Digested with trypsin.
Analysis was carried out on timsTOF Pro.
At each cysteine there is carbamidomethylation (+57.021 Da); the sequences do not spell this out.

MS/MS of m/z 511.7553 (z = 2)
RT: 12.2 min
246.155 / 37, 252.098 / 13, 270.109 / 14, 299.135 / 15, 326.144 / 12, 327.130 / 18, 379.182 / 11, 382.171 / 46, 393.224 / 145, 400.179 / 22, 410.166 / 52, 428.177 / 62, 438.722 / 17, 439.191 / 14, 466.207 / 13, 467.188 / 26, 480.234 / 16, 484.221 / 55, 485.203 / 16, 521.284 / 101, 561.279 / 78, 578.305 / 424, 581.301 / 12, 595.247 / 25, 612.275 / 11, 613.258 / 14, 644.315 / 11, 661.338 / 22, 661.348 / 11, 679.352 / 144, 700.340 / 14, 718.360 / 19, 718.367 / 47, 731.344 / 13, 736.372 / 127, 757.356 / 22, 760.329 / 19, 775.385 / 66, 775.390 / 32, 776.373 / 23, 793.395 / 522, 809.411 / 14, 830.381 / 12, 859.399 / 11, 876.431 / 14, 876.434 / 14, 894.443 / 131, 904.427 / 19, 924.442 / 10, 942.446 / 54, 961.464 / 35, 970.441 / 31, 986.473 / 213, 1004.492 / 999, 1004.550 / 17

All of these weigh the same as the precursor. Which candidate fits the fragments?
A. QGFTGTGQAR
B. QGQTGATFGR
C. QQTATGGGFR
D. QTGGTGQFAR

Option D. Matching the b and y ions to the spectrum gives 2 for A, 1 for B, 1 for C and 8 for D.

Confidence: almost certain, 99%
Ion assignments:
y(2): 246.16
b(3)-NH3: 270.11
b(4)-H2O: 326.14
b(4)-NH3: 327.13
y(3): 393.22
b(5)-NH3: 428.18
y(9)-H2O^2+: 438.72
b(6)-NH3: 485.20
y(4): 521.28
y(5)-NH3: 561.28
y(5): 578.31
b(7)-H2O: 612.28
b(7)-NH3: 613.26
y(6)-H2O: 661.34
y(6): 679.35
y(7)-H2O: 718.36
y(7): 736.37
b(8)-NH3: 760.33
y(8)-H2O: 775.39
y(8)-NH3: 776.37
y(8): 793.40
b(9)-H2O: 830.38
y(9)-H2O: 876.43
y(9): 894.44